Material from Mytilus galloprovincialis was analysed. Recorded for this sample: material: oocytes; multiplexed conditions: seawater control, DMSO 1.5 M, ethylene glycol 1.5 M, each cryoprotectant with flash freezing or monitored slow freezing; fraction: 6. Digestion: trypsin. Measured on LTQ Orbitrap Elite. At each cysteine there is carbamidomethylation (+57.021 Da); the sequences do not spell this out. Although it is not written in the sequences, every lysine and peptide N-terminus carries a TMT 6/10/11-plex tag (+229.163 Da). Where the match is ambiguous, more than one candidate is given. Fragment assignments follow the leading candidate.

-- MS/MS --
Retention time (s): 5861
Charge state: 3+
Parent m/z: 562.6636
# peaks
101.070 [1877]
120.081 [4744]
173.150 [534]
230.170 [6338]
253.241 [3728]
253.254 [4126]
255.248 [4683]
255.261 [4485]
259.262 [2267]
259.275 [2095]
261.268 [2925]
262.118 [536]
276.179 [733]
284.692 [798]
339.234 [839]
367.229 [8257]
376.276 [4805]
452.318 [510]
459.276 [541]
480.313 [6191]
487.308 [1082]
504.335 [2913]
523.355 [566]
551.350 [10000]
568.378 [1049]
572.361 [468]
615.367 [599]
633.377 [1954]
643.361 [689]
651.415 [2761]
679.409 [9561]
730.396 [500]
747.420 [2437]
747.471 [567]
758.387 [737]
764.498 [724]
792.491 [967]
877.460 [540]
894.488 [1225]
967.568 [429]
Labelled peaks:
551.350 → b3
679.409 → b4
367.229 → b1
230.170 → whole tag
480.313 → b2
376.276 → y1
120.081 → Imm-F
504.335 → y2
651.415 → a4
747.420 → y4
633.377 → y3
101.070 → Imm-Q
894.488 → y5
487.308 → y2-NH3
792.491 → b5
339.234 → a1
276.179 → b3^2+
764.498 → a5
615.367 → y3-H2O
523.355 → a3
877.460 → y5-NH3
262.118 → int. FN
452.318 → a2
730.396 → y4-NH3
What it could be:
1. HLAQIFNEQK	99%
PTMs: only the fixed ones
Elemental formula: C71[13C]8H126N18[15N]2O20
Calculated mass: 1684.9666 Da
Mass error: +1.4 ppm
Share of listed intensity explained: 70%
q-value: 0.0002
Protein: Hypoxia up-regulated protein 1 (MGAL_10B092176A, A0A8B6D4X4)
Observed mass: 1684.969 Da
Order not fixed by the main ion series: none